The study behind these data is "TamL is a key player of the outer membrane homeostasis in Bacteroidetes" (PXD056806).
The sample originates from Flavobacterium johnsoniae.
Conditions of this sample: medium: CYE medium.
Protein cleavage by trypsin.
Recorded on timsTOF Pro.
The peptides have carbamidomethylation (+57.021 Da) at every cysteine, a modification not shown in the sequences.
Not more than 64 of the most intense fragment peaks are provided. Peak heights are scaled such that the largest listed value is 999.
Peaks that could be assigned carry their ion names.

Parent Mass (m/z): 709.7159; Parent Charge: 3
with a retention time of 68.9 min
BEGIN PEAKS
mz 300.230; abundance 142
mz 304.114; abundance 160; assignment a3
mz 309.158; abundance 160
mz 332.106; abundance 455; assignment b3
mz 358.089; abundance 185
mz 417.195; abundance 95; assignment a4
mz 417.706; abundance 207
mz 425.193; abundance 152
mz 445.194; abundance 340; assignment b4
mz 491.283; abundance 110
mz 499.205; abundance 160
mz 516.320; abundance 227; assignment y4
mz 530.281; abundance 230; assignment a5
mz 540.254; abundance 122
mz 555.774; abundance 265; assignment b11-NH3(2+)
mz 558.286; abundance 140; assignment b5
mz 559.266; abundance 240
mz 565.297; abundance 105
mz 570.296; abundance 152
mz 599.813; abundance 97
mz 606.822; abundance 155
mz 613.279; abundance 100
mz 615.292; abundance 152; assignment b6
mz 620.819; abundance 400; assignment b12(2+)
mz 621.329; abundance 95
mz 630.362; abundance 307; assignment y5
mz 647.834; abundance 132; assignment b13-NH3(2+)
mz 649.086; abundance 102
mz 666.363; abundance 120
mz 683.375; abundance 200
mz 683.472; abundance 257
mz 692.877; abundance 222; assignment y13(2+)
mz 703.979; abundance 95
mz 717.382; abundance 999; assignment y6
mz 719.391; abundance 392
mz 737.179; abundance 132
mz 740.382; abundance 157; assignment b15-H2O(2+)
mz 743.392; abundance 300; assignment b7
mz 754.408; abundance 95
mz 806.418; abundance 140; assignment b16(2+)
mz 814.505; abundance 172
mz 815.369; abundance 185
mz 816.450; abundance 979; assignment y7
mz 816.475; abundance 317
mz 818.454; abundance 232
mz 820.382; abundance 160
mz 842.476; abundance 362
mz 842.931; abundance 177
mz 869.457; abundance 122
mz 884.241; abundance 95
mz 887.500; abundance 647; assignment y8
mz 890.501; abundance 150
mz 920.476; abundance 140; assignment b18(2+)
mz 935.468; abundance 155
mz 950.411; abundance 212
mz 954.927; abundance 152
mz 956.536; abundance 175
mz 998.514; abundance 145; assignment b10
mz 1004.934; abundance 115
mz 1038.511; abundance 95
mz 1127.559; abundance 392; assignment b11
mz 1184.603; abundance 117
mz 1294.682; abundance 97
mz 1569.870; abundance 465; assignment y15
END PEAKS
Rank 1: SEDIIGKPASELAVSNDLIR
Assignment confidence: 0.99
Precursor mass error: +1.9 ppm; Matched intensity: 53%; Bond coverage: 13 of 19; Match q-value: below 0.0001; Protein: histidine kinase (SAMN05444388_11318, A0A1M5U682); Position in protein: 267-286; Neutral mass: 2126.126 Da